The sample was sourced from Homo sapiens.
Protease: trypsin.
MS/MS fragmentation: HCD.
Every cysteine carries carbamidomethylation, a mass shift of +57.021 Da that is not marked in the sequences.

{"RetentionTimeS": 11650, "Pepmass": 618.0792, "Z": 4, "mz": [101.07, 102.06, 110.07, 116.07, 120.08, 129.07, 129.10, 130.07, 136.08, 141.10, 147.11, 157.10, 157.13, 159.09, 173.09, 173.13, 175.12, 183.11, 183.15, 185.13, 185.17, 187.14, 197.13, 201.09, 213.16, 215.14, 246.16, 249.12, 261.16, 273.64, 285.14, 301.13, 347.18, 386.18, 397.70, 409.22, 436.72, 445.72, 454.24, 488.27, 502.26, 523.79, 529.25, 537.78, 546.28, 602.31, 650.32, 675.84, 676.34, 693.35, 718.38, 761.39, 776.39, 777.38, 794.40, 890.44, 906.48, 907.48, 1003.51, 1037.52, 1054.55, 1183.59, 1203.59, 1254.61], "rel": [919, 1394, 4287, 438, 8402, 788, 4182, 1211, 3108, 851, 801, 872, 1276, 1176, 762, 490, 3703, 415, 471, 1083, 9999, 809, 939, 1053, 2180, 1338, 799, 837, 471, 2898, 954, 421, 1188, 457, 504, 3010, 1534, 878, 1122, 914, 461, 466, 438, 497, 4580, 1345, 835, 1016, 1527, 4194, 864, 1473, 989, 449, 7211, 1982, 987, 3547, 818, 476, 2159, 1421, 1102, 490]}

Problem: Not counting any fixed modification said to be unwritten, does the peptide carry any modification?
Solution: Modifications to report: none.

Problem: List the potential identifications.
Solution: VLPSERYKELAEFLTFHYAR
Match probability: 0.99

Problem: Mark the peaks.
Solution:
imm. E 102.06
imm. H 110.07
imm. F 120.08
imm. Y 136.08
int(LA-CO) 157.13
int(AE-CO) 173.09
y1 175.12
int(LA) 185.13
a2 185.17
int(LT-CO) 187.14
int(LT-H2O) 197.13
int(AE) 201.09
b2 213.16
int(LT) 215.14
y2 246.16
int(TF) 249.12
int(FL) 261.16
y4²⁺ 273.64
int(FH) 285.14
int(HY) 301.13
y5²⁺ 347.18
int(TFH) 386.18
y6²⁺ 397.70
y3 409.22
y7²⁺ 454.24
y4-NH3 529.25
y4 546.28
y5 693.35
y6-H2O 776.39
y6 794.40
y7 907.48
y8-NH3 1037.52
y8 1054.55
y9 1183.59